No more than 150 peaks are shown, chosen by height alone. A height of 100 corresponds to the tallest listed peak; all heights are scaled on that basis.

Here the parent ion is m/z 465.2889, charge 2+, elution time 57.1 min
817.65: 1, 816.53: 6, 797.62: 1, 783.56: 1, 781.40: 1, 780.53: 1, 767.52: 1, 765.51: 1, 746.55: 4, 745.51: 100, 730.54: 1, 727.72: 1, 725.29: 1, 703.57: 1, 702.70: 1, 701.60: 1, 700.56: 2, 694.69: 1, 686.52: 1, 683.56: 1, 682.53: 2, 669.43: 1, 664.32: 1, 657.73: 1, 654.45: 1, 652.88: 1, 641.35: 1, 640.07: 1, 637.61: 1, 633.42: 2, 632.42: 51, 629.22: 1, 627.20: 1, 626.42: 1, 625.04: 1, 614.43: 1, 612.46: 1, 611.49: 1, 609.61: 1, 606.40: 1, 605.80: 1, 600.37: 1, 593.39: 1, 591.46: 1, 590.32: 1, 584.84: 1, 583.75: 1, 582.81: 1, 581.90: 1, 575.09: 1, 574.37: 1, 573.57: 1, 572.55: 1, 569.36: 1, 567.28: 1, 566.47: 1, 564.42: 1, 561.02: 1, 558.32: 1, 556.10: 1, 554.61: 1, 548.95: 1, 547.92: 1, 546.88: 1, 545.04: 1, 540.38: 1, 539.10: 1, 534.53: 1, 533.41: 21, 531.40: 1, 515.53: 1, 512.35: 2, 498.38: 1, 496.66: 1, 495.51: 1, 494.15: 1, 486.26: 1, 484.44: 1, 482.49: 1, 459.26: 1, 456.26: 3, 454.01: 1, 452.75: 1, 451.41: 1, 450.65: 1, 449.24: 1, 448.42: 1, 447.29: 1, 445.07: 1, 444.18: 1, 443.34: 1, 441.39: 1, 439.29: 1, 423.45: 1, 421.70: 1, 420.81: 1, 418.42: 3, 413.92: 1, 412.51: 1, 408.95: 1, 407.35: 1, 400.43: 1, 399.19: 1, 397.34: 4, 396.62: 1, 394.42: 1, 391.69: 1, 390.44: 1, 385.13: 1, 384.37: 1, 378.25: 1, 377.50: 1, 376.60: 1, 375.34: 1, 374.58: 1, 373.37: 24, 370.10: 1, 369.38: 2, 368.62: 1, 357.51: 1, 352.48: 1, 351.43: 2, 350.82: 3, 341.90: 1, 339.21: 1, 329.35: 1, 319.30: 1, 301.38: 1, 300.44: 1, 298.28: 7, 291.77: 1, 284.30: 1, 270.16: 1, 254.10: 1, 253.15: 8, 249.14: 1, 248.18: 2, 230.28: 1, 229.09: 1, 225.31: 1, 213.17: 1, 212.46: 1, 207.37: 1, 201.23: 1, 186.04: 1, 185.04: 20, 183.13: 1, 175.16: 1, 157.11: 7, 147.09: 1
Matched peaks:
418.42  y4
533.41  y5 +D
632.42  y6 +V
745.51  y7 +I
373.37  y7^2+
816.53  y8 +A
185.04  b2 +LA
298.28  b3 +I
397.34  b4 +V
512.35  b5 +D
682.53  b7 +VA
157.11  a2
369.38  a4
456.26  p-H2O^2+
534.53  y5 isotope
633.42  y6 isotope
683.56  b7 isotope
746.55  y7 isotope
817.65  y8 isotope
Candidate sequences:
1. LAIVDVATK (0.99)
PTMs: none | Explained intensity: 85% | Bond coverage: 6 of 8 | Species: Rhizobium leguminosarum | Precursor neutral mass: 928.563 Da | Order not fixed by the main ion series: V6-A7, T8-K9

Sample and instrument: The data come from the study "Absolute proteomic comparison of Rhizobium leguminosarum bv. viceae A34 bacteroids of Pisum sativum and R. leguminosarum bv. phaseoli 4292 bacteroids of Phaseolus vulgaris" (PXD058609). Cleavage enzyme: trypsin. MS instrument: LTQ Orbitrap | fragmentation: CID. Fragment tolerance: 0.5 m/z.